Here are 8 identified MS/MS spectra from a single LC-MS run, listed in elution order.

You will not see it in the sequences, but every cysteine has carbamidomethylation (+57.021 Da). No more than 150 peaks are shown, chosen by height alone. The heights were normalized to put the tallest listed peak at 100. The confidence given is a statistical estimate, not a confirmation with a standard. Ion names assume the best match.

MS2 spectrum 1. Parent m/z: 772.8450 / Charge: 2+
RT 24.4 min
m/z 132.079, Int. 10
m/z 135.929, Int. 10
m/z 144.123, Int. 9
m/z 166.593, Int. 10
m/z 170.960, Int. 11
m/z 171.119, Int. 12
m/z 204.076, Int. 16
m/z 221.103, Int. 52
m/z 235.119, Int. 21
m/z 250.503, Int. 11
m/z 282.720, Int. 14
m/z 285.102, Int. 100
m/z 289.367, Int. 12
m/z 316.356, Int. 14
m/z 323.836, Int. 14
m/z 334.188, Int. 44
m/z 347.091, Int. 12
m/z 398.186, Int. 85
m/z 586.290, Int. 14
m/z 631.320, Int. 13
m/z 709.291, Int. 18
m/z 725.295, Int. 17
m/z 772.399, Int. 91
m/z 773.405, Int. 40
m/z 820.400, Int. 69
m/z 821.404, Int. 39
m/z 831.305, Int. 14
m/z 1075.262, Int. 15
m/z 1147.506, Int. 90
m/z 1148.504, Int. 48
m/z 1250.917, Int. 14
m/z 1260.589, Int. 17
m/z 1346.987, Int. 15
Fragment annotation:
- b_2, 285.102
- y_9, 1147.506
- b_3, 398.186
- y_6, 820.400
- b_2-CH4SO, 221.103
- y_9 13C, 1148.504
- b_3-CH4SO, 334.188
- y_6 13C, 821.404
- internal-PH, 235.119
- internal-PDDPHF, 709.291
- b_6, 725.295
- y_10, 1260.589
- y_4, 586.290
Peptide: M[Oxidation]HIPDDPHFYEK
Assignment confidence: 0.90

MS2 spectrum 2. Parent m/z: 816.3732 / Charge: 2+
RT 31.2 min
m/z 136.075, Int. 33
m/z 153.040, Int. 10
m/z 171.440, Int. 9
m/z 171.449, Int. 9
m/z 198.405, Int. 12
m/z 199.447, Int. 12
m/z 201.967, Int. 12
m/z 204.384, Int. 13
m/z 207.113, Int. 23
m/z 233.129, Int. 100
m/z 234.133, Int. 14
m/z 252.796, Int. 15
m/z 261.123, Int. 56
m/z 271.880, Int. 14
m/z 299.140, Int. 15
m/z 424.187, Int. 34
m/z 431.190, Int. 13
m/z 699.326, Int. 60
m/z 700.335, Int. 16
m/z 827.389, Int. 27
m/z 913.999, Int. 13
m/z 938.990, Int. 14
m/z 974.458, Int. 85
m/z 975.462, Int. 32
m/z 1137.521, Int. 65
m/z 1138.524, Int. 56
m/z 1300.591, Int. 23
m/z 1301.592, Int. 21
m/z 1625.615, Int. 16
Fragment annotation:
- internal-PY-CO, 233.129
- y_9, 974.458
- y_10, 1137.521
- y_7, 699.326
- internal-PY, 261.123
- y_10 13C, 1138.524
- internal-PYY, 424.187
- immonium Y, 136.075
- y_9 13C, 975.462
- y_8, 827.389
- y_11, 1300.591
- a_2, 207.113
- y_11 13C, 1301.592
- y_7 13C, 700.335
- internal-PY-CO 13C, 234.133
Peptide: YAPYYFQSGSGTYK
Assignment confidence: 0.90

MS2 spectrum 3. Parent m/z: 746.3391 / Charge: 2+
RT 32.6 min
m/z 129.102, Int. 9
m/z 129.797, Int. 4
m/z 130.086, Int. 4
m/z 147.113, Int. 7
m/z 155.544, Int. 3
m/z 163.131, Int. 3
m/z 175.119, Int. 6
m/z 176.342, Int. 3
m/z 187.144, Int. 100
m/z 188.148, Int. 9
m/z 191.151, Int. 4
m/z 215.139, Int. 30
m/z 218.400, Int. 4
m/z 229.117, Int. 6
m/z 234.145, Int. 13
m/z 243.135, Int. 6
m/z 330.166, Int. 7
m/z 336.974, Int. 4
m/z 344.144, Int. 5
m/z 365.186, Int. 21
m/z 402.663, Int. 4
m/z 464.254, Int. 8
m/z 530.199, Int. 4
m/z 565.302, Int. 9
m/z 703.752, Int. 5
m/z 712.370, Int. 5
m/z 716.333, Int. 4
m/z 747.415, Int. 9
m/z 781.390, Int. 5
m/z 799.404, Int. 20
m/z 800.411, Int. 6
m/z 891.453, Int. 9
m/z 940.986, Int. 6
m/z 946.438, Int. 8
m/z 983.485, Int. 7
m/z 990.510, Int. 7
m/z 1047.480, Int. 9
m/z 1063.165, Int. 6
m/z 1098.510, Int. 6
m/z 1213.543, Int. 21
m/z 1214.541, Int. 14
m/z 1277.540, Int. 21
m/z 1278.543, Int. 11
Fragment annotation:
- a_2, 187.144
- b_2, 215.139
- y_3, 365.186
- y_11-CH4SO, 1213.543
- y_11, 1277.540
- y_7, 799.404
- y_11-CH4SO 13C, 1214.541
- y_2, 234.145
- y_11 13C, 1278.543
- a_2 13C, 188.148
- y_1-H2O, 129.102
- y_9, 1047.480
- y_5, 565.302
- y_8, 946.438
- y_4, 464.254
- b_3, 330.166
- y_1, 147.113
- y_9-CH4SO, 983.485
- internal-LD, 229.117
- y_10-CH4SO, 1098.510
- y_7 13C, 800.411
- y_7-H2O, 781.390
- y_6, 712.370
- internal-LDD, 344.144
- y_1-NH3, 130.086
Peptide: TLDDTM[Oxidation]SFTVMSK
Assignment confidence: 0.99

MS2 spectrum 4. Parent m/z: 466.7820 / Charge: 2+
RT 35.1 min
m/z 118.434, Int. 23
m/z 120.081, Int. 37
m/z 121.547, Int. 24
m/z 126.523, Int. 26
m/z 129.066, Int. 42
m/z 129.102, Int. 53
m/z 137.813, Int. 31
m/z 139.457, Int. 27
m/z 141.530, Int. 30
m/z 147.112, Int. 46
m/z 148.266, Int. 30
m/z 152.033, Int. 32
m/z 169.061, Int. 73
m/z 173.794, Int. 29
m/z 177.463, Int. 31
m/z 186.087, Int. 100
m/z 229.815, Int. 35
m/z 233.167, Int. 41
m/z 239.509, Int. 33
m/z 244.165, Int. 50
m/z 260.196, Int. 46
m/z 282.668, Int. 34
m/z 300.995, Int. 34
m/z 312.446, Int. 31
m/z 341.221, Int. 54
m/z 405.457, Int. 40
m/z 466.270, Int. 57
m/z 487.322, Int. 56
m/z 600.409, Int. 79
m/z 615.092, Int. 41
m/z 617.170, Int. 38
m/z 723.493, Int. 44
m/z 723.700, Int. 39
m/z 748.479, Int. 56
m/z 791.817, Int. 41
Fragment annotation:
- b_2, 186.087
- y_5, 600.409
- b_2-NH3, 169.061
- y_4, 487.322
- internal-LIN, 341.221
- y_1-H2O, 129.102
- y_4++, 244.165
- y_1, 147.112
- y_2, 260.196
- immonium F, 120.081
Peptide: GQFLINLK
Assignment confidence: 0.95

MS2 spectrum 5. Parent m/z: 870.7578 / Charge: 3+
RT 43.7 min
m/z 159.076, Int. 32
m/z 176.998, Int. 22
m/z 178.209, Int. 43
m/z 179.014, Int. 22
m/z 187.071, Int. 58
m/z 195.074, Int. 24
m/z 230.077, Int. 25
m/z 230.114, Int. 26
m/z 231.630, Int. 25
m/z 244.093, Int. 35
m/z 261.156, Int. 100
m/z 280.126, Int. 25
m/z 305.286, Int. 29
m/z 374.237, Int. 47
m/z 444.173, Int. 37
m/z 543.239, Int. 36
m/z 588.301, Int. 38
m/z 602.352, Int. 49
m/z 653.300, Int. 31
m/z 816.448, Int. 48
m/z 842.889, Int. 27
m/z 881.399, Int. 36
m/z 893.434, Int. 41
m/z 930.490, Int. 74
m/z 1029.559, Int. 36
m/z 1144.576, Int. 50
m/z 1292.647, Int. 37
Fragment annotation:
- y_2, 261.156
- y_8, 930.490
- b_2, 187.071
- y_10, 1144.576
- y_5, 602.352
- y_7, 816.448
- y_3, 374.237
- internal-DVND, 444.173
- y_9, 1029.559
- internal-DQ, 244.093
- a_2, 159.076
- internal-QT, 230.114
- internal-ND, 230.077
Peptide: GEDQTAVIKDDFFDVNDVDILNK
Assignment confidence: 0.90

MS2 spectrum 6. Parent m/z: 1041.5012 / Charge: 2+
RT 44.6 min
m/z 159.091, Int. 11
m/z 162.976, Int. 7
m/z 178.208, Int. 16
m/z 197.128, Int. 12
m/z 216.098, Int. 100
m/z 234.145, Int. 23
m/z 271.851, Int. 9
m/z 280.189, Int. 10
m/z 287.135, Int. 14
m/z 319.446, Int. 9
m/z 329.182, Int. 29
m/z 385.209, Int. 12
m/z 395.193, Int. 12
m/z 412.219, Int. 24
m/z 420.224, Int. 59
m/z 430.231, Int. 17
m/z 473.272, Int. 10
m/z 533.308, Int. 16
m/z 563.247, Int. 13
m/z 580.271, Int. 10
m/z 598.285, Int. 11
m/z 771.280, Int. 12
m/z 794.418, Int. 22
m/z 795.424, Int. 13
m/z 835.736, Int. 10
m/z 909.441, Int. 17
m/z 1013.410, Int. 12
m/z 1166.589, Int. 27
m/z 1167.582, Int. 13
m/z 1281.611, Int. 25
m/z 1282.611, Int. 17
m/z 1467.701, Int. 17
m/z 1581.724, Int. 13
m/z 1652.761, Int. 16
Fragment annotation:
- b_2, 216.098
- y_3, 420.224
- b_3, 329.182
- y_10, 1166.589
- y_11, 1281.611
- b_4-H2O, 412.219
- y_2, 234.145
- y_6, 794.418
- y_7, 909.441
- b_4, 430.231
- y_11 13C, 1282.611
- y_12, 1467.701
- y_4, 533.308
- y_14, 1652.761
- internal-TAN, 287.135
- y_10 13C, 1167.582
- y_13, 1581.724
- y_6 13C, 795.424
- immonium W, 159.091
- b_6-NH3, 598.285
Peptide: TNLTANWDGTVDNFIWSK
Assignment confidence: 0.99

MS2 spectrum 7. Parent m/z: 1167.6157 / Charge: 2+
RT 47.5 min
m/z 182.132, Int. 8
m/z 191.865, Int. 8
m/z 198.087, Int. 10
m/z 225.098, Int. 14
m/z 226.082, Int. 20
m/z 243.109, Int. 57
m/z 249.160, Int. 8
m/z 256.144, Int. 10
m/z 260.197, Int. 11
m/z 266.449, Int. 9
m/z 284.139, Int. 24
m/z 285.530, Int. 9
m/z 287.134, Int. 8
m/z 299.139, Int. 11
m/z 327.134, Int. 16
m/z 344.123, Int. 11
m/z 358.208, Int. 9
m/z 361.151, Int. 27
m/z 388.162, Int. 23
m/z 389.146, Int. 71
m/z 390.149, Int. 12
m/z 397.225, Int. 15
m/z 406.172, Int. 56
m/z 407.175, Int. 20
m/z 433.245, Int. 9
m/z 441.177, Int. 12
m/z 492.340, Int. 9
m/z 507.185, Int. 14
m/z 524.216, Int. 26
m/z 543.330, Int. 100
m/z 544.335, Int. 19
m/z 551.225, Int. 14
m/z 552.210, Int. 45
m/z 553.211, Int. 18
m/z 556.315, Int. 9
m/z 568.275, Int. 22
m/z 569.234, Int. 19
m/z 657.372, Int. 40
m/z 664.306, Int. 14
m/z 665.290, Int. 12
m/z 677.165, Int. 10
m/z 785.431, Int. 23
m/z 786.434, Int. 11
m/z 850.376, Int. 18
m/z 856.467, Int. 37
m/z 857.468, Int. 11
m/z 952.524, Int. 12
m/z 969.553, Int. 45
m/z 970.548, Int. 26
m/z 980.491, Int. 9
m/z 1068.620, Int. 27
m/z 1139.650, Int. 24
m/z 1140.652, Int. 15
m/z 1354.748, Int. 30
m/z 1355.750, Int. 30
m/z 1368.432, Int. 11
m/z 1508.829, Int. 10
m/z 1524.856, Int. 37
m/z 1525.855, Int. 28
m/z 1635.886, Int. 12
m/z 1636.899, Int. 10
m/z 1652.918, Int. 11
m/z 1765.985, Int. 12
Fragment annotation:
- y_4, 543.330
- b_3-NH3, 389.146
- b_2, 243.109
- b_3, 406.172
- b_4-NH3, 552.210
- y_8, 969.553
- y_5, 657.372
- y_7, 856.467
- y_14, 1524.856
- y_12, 1354.748
- y_12 13C, 1355.750
- y_14 13C, 1525.855
- y_9, 1068.620
- y_8 13C, 970.548
- y_10, 1139.650
- internal-PW, 284.139
- b_3-H2O, 388.162
- y_6, 785.431
- internal-YYIQ, 568.275
- b_2-NH3, 226.082
- b_3 13C, 407.175
- b_4, 569.234
- y_4 13C, 544.335
- b_7-NH3, 850.376
- b_4-NH3 13C, 553.211
- internal-YY, 327.134
- y_10 13C, 1140.652
- internal-PWL, 397.225
- b_5-H2O, 664.306
- b_4-H2O, 551.225
- b_2-H2O, 225.098
- b_3-NH3 13C, 390.149
- y_15-NH3, 1635.886
- y_16, 1765.985
- y_8-NH3, 952.524
- internal-NYY, 441.177
- b_5-NH3, 665.290
- y_2, 260.197
- internal-YY-CO, 299.139
- y_7 13C, 857.468
- y_15, 1652.918
- y_6 13C, 786.434
- internal-PW-CO, 256.144
- y_15-NH3 13C, 1636.899
- b_8, 980.491
- internal-SQA, 287.134
Peptide: QNYYIQGLSQAVLAQNPWLK
Assignment confidence: 0.99

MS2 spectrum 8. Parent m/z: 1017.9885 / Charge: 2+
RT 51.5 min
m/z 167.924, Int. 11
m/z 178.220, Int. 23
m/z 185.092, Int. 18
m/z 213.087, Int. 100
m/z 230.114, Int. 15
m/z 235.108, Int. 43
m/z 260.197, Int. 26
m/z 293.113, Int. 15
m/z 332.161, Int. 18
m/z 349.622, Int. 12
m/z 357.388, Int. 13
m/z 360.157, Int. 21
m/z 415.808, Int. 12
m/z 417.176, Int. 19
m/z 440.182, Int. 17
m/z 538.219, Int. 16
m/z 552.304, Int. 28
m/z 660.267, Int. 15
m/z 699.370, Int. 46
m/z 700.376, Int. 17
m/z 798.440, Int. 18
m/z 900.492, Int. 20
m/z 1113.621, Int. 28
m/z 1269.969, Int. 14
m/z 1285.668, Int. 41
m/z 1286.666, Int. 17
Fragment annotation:
- internal-PD, 213.087
- y_5, 699.370
- a_2, 235.108
- y_11, 1285.668
- y_4, 552.304
- y_9, 1113.621
- y_2, 260.197
- b_3, 360.157
- internal-PDFG, 417.176
- internal-PD-CO, 185.092
- y_6, 798.440
- a_3, 332.161
- y_11 13C, 1286.666
- y_5 13C, 700.376
- internal-FYE, 440.182
- internal-YE, 293.113
Peptide: DFPDFGAGDTITVFYEIK
Assignment confidence: 0.90

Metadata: Organism(s): Flavobacterium johnsoniae UW101. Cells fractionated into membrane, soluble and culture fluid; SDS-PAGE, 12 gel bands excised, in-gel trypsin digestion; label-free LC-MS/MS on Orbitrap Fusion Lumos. Experimental condition: strain: UW101; extract: SDS-PAGE gel bands, trypsin digest. Digested with trypsin. Measurements were performed with Orbitrap Fusion Lumos as the instrument.